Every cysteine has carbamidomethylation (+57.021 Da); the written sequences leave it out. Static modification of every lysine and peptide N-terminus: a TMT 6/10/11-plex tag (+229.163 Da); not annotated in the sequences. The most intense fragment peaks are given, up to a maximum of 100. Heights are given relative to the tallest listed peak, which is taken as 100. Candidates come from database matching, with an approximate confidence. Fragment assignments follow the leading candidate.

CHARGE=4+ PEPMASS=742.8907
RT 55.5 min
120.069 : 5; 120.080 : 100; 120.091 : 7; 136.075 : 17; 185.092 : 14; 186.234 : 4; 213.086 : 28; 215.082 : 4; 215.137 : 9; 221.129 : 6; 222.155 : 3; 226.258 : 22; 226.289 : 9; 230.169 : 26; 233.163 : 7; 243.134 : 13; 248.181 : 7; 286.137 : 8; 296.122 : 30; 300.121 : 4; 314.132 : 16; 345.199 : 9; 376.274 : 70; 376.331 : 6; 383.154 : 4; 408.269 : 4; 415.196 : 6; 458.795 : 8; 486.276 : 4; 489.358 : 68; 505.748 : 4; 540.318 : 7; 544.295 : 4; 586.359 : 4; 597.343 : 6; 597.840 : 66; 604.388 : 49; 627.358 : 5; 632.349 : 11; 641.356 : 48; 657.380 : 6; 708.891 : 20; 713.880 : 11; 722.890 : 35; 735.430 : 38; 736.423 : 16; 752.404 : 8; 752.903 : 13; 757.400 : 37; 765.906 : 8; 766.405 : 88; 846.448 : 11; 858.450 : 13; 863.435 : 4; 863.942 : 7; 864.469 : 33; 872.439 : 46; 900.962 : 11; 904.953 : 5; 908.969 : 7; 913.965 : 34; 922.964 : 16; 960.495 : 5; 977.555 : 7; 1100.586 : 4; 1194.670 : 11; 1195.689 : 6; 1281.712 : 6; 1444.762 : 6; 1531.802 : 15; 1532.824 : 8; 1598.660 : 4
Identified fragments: y(1) = 376.27; y(2) = 489.36; y(3) = 604.39; y(4) = 735.43; y(5) = 864.47; y(6) = 977.56; b(1) = 345.20; b(3)++ = 408.27; b(4)++ = 458.80; b(5)++ = 540.32; b(6) = 1194.67; b(6)++ = 597.84; b(7) = 1281.71; b(7)++ = 641.36; b(8) = 1444.76; b(8)++ = 722.89; b(9) = 1531.80; b(9)++ = 766.41; b(11)++ = 872.44; b(12)++ = 922.96; y(5)-H2O = 846.45; b(7)-H2O++ = 632.35; b(8)-H2O++ = 713.88; b(9)-H2O++ = 757.40; b(11)-H2O++ = 863.44; b(11)-NH3++ = 863.94; b(12)-H2O++ = 913.97; SP internal = 185.09; PD internal = 213.09; LT internal = 215.14; LE internal = 243.13; PDT-H2O internal = 296.12; PDT internal = 314.13; imm. F = 120.08; imm. Y = 136.08; intact tag = 230.17
Sequence: DKLTYDSYSPDTFLEMDLK
Assignment confidence: 99%
Calculated mass: 2967.5396 Da
Precursor mass error: -2.0 ppm
Species: Homo sapiens
Residues whose order the peaks leave open: K2-L3, P10-D11

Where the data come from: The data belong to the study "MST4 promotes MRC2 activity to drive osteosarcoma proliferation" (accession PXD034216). The biological source of the sample is Homo sapiens. Conditions of this sample: strain: SaOS-2; material: osteosarcoma cells; tmt mix: MST4 overexpression and empty vector control, three replicates each. Protein digestion was performed with trypsin. Mass spectrometer Orbitrap Fusion, fragmentation HCD.